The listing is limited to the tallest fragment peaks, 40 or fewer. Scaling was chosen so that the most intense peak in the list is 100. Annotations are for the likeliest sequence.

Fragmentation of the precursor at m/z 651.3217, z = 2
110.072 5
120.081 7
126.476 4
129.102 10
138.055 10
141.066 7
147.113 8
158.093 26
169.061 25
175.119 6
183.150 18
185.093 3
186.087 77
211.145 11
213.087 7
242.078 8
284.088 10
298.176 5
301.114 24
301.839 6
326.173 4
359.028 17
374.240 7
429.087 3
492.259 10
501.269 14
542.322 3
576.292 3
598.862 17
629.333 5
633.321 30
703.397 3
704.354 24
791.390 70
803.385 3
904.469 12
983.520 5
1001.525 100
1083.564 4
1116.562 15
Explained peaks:
ion	m/z
y1	147.113
y3	374.240
y5	576.292
y6	633.321
y7	704.354
y8	791.390
y9	904.469
y10	1001.525
y10^2	501.269
y11	1116.562
b2	186.087
b3	301.114
y1-18	129.102
y10-18	983.520
y10-18^2	492.259
b2-17	169.061
b3-17	284.088
a2	158.093
int PL-28	183.150
int DP-28	185.093
int PL	211.145
int DP	213.087
int PLS	298.176
int DPL	326.173
Sequences that fit: {"NADPLSAGSDNLK": "almost certain"}
Mods: none
Chemical formula: C53H88N16O22
Monoisotopic mass: 1300.6259 Da
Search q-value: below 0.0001
Protein's organism: Sordaria macrospora

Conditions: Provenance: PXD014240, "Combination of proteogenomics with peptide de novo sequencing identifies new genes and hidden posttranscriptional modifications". This one is from Sordaria macrospora. The sample: strain: R19027 (wild type); genotype: wild type; genome: PRJNA391581; material: mycelium; time: 7 days; medium: BMM liquid medium; method: trypsin digestion, pH 8. Digest: trypsin.